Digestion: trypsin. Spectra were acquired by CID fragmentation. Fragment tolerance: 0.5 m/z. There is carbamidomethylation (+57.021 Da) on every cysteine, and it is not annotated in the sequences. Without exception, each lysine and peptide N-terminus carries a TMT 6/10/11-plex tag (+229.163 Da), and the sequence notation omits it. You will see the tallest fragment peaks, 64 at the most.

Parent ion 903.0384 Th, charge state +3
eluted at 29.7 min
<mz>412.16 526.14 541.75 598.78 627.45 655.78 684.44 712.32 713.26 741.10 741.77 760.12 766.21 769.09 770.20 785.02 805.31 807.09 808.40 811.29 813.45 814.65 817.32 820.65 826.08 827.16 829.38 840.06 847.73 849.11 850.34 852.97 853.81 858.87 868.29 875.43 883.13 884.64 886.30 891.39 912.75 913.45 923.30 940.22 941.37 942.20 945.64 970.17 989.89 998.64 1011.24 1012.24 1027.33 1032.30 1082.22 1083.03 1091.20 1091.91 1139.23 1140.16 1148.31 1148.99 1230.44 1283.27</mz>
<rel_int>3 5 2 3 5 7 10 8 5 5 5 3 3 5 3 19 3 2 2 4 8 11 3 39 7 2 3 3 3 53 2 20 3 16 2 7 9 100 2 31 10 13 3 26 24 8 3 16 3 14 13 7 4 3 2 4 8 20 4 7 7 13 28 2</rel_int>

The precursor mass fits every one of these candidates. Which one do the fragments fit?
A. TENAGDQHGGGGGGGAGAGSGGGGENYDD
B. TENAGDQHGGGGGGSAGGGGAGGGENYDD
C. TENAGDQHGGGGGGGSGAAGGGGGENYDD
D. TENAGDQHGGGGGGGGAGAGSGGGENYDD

Best fit: C
b and y ions matched to peaks: 28 for A, 27 for B, 32 for C and 28 for D.

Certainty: 99%
Ions assigned:
412.16: y3
526.14: y4
541.75: b8^2+
598.78: b10^2+
655.78: b12^2+
684.44: b13^2+
712.32: y6
713.26: y6 iso1
769.09: y7
770.20: y7 iso1
785.02: b16^2+
817.32: b6
826.08: y8
827.16: y8 iso1
849.11: b18^2+
883.13: y9
884.64: b19^2+
912.75: b20^2+
940.22: y10
970.17: b22^2+
998.64: b23^2+
1011.24: y11
1012.24: y11 iso1
1091.91: b25^2+
1148.99: b26^2+
1230.44: b27^2+
1283.27: y15